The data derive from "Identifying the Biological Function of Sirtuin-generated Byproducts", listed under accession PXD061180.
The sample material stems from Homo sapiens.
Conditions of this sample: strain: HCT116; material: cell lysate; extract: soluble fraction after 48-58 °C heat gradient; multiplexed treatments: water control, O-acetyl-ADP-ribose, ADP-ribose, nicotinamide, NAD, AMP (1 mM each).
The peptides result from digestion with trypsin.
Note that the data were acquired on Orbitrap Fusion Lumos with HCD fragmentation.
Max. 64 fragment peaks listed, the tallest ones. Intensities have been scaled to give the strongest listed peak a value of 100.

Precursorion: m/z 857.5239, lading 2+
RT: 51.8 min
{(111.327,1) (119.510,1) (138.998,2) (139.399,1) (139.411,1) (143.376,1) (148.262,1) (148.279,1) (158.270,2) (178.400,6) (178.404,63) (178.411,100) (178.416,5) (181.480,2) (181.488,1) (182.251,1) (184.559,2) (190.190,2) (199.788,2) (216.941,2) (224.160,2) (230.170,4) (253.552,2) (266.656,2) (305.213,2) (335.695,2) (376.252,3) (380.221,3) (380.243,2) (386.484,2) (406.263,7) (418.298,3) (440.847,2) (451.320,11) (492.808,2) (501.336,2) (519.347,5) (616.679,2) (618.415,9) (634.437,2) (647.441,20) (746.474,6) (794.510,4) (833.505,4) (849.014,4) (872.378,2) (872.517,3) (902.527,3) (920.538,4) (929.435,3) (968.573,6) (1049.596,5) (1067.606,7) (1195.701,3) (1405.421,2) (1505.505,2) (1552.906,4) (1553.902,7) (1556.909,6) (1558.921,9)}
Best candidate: [+304.2071]-TIVQSSFPVK[+304.2071]
How sure: 99%
Next best: n/a
Intensity explained: 27%; Bond coverage: 8 of 9; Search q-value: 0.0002; Protein: Integrator complex subunit 8 (INTS8, Q75QN2); Species: Homo sapiens; Residues the ladder does not order: P8-V9
Peak labels: 305.213 = tag ion | 406.263 = b1+ | 451.320 = y1+ | 501.336 = b2-H2O+ | 519.347 = b2+ | 618.415 = b3+ | 647.441 = y3+ | 746.474 = b4+ | 794.510 = y4+ | 833.505 = b5+ | 849.014 = parent-NH3++ | 902.527 = b6-H2O+ | 920.538 = b6+ | 968.573 = y6+ | 1049.596 = b7-H2O+ | 1067.606 = b7+ | 1195.701 = y8+